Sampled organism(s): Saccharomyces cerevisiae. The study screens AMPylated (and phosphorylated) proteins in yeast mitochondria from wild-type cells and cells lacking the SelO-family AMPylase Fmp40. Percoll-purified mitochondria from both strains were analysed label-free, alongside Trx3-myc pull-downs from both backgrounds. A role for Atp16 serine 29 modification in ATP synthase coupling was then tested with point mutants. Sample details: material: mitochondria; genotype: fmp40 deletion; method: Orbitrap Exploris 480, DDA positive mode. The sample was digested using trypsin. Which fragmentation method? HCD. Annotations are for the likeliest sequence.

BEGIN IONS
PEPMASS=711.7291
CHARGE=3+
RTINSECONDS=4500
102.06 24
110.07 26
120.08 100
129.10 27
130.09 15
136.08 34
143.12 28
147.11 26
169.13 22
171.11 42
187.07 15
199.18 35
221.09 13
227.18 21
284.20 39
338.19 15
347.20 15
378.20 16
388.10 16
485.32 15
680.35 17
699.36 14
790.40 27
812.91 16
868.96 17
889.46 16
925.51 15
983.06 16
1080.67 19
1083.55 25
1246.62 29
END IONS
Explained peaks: 147.11 is y1, 347.20 is y3, 790.40 is y8, 889.46 is y9, 1083.55 is y11, 1246.62 is y12, 680.35 is y13 2+, 868.96 is y16 2+, 171.11 is b2, 284.20 is b3, 129.10 is y1-H2O, 130.09 is y1-NH3, 143.12 is a2, 199.18 is internal II-CO, 221.09 is internal YG, 227.18 is internal II, 102.06 is immonium E, 110.07 is immonium H, 136.08 is immonium Y
Proposed sequence: VAIIIYTLYGHVAATAEAEK, probability 99%
Modified residues: none
Chemical formula: C99H157N23O29
Theoretical neutral mass: 2132.1518 Da
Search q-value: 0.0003
Protein match: Protoplast secreted protein 2 (PST2, Q12335)
Observed mass: 2132.165 Da
Order taken from the database: V1-A2, I5-T7, G10-H11, A13-E17, A18-E19